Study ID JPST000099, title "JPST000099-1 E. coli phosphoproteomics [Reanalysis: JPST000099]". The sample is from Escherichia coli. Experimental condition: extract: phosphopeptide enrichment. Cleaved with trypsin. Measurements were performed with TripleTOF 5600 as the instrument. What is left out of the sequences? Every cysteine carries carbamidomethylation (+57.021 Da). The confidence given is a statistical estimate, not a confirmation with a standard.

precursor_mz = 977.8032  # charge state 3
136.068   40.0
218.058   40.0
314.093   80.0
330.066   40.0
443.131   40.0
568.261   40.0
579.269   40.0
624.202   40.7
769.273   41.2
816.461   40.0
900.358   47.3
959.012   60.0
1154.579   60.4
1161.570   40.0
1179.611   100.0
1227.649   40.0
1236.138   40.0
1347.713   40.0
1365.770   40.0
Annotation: b3-H2O+ (314.093), b6-H2O+ (769.273), y7+ (816.461), b7+ (900.358), y20++ (1154.579), y10-H2O+ (1161.570), y10+ (1179.611), y21-NH3++ (1227.649), y21++ (1236.138), y12-H2O+ (1347.713)
Candidates:
* DDTEYYLLTSEHVSVSEFEGQEILK, probability 0.60
Neutral mass: 2930.388 Da